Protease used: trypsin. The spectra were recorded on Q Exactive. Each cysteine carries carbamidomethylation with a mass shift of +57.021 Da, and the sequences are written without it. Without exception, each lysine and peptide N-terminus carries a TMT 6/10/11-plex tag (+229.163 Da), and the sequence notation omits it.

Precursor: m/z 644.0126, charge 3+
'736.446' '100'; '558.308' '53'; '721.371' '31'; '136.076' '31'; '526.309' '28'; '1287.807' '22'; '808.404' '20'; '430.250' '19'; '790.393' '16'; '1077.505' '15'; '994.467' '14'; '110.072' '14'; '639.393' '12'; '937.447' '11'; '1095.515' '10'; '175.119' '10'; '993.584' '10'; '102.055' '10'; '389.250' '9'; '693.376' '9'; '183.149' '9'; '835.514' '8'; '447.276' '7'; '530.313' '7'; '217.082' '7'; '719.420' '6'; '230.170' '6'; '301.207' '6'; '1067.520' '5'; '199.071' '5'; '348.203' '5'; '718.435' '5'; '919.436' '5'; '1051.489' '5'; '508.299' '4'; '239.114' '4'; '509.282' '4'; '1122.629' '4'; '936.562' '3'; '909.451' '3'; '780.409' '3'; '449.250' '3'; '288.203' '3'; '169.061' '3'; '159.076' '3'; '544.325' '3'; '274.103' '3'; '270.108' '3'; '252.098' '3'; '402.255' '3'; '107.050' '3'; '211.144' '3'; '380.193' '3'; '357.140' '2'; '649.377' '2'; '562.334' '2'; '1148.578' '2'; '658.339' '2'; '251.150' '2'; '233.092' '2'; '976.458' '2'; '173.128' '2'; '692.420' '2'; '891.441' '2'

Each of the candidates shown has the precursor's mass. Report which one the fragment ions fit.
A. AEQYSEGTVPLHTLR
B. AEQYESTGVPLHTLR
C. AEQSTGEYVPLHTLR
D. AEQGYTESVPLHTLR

Candidate A, AEQYSEGTVPLHTLR. Matches among the b and y ions: 18 for A, 14 for B, 11 for C and 11 for D.

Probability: 99%
Peak labels:
102.055	immonium E
110.072	immonium H
136.076	immonium Y
159.076	int(GT)
175.119	y1+
183.149	int(PL-CO)
199.071	int(SE-H2O)
211.144	int(PL)
217.082	int(SE)
230.170	tag ion
239.114	int(HT)
251.150	int(LH)
274.103	int(SEG)
288.203	y2+
301.207	b1+
348.203	int(PLH)
389.250	y3+
402.255	a2+
430.250	b2+
449.250	int(PLHT)
508.299	y4-H2O+
509.282	y4-NH3+
526.309	y4+
530.313	a3+
558.308	b3+
562.334	int(PLHTL)
639.393	y5+
693.376	a4+
718.435	y6-H2O+
719.420	y6-NH3+
721.371	b4+
736.446	y6+
780.409	a5+
790.393	b5-H2O+
808.404	b5+
835.514	y7+
909.451	a6+
919.436	b6-H2O+
936.562	y8+
937.447	b6+
976.458	b7-H2O+
993.584	y9+
994.467	b7+
1067.520	a8+
1077.505	b8-H2O+
1095.515	b8+
1122.629	y10+